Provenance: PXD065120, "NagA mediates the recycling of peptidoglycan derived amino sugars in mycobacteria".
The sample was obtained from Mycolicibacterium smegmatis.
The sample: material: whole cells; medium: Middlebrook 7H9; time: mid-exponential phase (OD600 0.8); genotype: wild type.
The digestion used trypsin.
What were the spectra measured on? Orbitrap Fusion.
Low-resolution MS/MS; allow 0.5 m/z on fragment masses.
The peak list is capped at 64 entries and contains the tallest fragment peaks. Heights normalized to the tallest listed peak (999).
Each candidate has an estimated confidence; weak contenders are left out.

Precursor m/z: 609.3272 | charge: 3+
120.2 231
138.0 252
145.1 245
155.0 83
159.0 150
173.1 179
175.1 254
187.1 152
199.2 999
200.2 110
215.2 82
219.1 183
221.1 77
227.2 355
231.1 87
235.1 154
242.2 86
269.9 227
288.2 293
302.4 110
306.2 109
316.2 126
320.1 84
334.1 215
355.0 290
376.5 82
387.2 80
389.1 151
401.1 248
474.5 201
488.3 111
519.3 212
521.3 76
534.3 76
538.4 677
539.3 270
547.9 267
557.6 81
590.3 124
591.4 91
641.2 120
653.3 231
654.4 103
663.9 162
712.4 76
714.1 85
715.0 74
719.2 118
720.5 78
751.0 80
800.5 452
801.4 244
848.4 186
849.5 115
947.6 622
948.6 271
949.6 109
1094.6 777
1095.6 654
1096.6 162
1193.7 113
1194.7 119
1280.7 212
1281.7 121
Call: ILTAM[Oxidation]SVFFFDHLLR, probability 99%
Mods: oxidation on M5; Formula: C87H132N20O21S; Mass error: +0.1 ppm; Intensity explained: 60%; Bond coverage: 10 of 14; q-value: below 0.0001; Protein's organism: Mycolicibacterium smegmatis; Precursor neutral mass: 1824.960 Da
Ions assigned:
120.2  imm. F
175.1  y1
199.2  a2
227.2  b2
269.9  y4²⁺
288.2  y2
474.5  y7²⁺
521.3  y4-NH3
534.3  y13³⁺
538.4  y4
539.3  y4 M+1
547.9  y8²⁺
641.2  y10²⁺
653.3  y5
654.4  y5 M+1
800.5  y6
801.4  y6 M+1
947.6  y7
948.6  y7 M+1
1094.6  y8
1095.6  y8 M+1
1193.7  y9
1280.7  y10
1281.7  y10 M+1